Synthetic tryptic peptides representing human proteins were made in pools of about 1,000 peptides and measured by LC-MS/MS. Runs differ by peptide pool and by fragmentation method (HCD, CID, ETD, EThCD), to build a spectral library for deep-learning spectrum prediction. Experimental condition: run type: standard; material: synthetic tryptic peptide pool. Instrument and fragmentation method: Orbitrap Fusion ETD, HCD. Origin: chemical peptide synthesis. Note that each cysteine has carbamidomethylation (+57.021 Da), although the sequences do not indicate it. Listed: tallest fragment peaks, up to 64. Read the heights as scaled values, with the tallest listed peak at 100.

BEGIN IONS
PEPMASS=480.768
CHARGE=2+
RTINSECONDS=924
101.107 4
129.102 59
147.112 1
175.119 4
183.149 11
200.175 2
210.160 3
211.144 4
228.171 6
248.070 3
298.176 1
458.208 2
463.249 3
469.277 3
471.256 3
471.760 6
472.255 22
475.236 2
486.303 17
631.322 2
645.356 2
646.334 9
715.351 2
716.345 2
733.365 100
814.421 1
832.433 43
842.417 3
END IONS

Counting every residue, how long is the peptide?
Peptide length = 8 residues.

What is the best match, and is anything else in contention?
KVSCPLTR [confident, 99%]

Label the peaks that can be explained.
a1 101.107
y1 175.119
a2 200.175
b2-H2O 210.160
b2-NH3 211.144
b2 228.171
SC internal 248.070
b3-NH3 298.176
b4-NH3 458.208
y4-NH3 469.277
p-H2O^2 471.760
p-NH3^2 472.255
b4 475.236
y4 486.303
y5 646.334
y6-H2O 715.351
y6-NH3 716.345
y6 733.365
y7-H2O 814.421
y7 832.433

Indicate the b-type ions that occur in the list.
b2 and b4.